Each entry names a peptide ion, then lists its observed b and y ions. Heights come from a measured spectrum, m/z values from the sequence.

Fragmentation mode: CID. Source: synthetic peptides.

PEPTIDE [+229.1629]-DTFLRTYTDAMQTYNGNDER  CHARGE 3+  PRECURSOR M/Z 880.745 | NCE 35
304.1616 15 y2
345.1971 7 b1
431.7528 3 b5^2
434.1832 1 y7^2
446.2448 2 b2
482.2767 1 b6^2
533.2314 1 y4
548.7363 1 y9^2
563.8083 5 b7^2
590.2529 4 y5
593.3132 7 b3
614.3322 3 b8^2
649.7751 5 y11^2
671.8456 100 b9^2
704.2958 6 y6
706.3973 7 b4
707.3642 14 b10^2
757.8124 4 y13^2
772.8845 5 b11^2
836.9138 18 b12^2
839.3441 11 y14^2
862.4984 19 b5
867.3591 6 y7
887.4376 5 b13^2
889.8679 3 y15^2
963.5461 4 b6
967.9185 2 y16^2
968.4068 12 y8
968.9692 10 b14^2
1024.4606 4 y17^2
1025.9907 6 b15^2
1054.5015 4 b16^2
1096.4653 6 y9
1097.9948 6 y18^2
1111.5229 6 b17^2
1126.6094 3 b7
1148.5186 13 y19^2
1169.0364 77 b18^2
1227.5059 5 y10
1233.5577 15 b19^2
1298.5430 27 y11
1342.6841 6 b9
1413.5699 3 y12
1514.6176 2 y13
1544.7616 3 b11
1672.8202 1 b12

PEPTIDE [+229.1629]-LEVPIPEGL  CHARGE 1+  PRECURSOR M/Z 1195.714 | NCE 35
343.2543 3 b1
415.2187 10 y4
472.2969 46 b2
571.3653 69 b3
625.3555 8 y6
668.4180 26 b4
724.4240 3 y7
781.5021 100 b5
853.4666 1 y8
878.5549 1 b6
1007.5975 28 b7
1064.6189 7 b8

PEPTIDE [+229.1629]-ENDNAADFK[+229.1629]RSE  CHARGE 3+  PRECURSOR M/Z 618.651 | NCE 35
359.2128 5 b1
374.7294 3 y4^2
391.1936 1 y3
448.2636 100 y5^2
473.2557 3 b2
505.7770 6 y6^2
541.2956 17 y7^2
576.8141 8 y8^2
588.2827 38 b3
633.8356 29 y9^2
691.3491 2 y10^2
702.3256 6 b4
732.3802 7 b9^2
748.4515 10 y4
773.3627 6 b5
844.3998 3 b6
853.9468 1 b11^2
895.5199 2 y5
959.4268 35 b7
1081.5840 1 y7

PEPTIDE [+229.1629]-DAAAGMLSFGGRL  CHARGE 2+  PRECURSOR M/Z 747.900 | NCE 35
288.2030 2 y2
345.1971 48 b1
402.2459 6 y4
416.2343 26 b2
469.2498 3 y9^2
487.2714 37 b3
540.2869 2 y11^2
549.3143 13 y5
558.3085 28 b4
575.8055 4 y12^2
615.3300 48 b5
636.3464 23 y6
682.3531 100 b12^2
859.4545 33 b7
880.4709 10 y8
937.4924 34 y9
946.4865 23 b8
1008.5295 36 y10
1079.5667 26 y11
1093.5549 6 b9
1150.5764 51 b10
1207.5979 7 b11

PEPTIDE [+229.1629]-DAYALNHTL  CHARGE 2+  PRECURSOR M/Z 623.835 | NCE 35
233.1496 1 y2
345.1971 4 b1
370.2085 4 y3
416.2343 1 b2
484.2514 3 y4
507.7639 28 b7^2
558.2878 100 b8^2
579.2976 5 b3
597.3355 3 y5
650.3347 9 b4
668.3726 1 y6
763.4188 15 b5
877.4617 35 b6
902.4730 2 y8
1014.5206 3 b7